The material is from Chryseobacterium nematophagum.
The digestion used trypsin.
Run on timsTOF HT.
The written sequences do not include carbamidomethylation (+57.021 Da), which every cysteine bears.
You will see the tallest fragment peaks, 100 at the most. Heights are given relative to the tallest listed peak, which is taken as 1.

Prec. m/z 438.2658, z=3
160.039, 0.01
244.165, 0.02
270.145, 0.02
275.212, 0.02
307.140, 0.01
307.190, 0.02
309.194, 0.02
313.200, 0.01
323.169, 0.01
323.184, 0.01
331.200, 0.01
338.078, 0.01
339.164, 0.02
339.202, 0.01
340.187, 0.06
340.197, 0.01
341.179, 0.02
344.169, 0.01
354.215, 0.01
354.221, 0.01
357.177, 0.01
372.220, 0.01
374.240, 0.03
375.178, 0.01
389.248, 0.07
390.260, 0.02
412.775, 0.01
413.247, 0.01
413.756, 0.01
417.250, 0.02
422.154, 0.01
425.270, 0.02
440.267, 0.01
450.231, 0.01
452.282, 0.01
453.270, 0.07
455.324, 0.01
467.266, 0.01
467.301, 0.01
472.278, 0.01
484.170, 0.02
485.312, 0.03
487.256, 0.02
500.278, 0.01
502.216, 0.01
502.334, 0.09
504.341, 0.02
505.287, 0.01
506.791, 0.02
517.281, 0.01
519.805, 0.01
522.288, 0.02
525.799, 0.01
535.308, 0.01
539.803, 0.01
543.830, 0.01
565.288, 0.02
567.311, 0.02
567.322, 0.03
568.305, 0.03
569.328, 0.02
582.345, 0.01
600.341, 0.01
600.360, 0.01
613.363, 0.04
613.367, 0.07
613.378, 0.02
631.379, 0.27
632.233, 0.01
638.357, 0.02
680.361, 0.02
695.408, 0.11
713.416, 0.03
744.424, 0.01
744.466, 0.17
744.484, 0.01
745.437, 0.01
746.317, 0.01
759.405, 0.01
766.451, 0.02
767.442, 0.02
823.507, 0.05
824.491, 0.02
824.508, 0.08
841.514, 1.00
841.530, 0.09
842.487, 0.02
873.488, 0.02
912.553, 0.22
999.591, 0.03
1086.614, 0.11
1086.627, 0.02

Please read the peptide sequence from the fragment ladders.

At charge 3+, a precursor m/z of 438.2658 gives a neutral mass of 1311.776 Da.

For the y series, read from the C-terminus and start from water plus a proton (19.018):
y2 275.212: +256.194 = maybe K + K
y3 389.248: +114.036 = N
y4 502.334: +113.086 = L/I
y5 631.379: +129.045 = E
y6 744.466: +113.087 = L/I
y7 841.514: +97.048 = P
y8 912.553: +71.039 = A
y9 999.591: +87.038 = S
y10 1086.614: +87.023 = S
Interval from the last y ion to the full peptide (MH+): 226.17 = maybe L/I + L/I

b ladder, starting at 1.007 for a proton, read from the N-terminus:
b(n) 472.278: +471.271 = an unresolved gap
b(n) 569.328: +97.050 = P

That gives <226.17>SSAPLELN<256.194>; these steps do not settle the rest. Mass does not tell L from I, so L stands for either.

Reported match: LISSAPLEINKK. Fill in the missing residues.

The gap of 226.17 is LI, calculated 226.168.
The gap of 256.194 is KK, calculated 256.190.
Peptide mass: 1311.776 Da (calculated).

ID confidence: 99%
Peak identities: y7 = 841.514, y5 = 631.379, y8 = 912.553, y6 = 744.466, internal-PLEINK = 695.408, y10 = 1086.614, y4 = 502.334, y5-H2O = 613.367, internal-PLEI = 453.270, y3 = 389.248, internal-PLE = 340.187, y7-H2O = 823.507, y4-NH3 = 485.312, y9 = 999.591, y5-H2O++ = 307.190, y7-NH3 = 824.491, y2 = 275.212, b6 = 569.328, internal-PLEIN = 567.311, y3-NH3 = 372.220, y10-NH3++ = 535.308, y11++ = 600.360, b5 = 472.278, internal-EIN = 357.177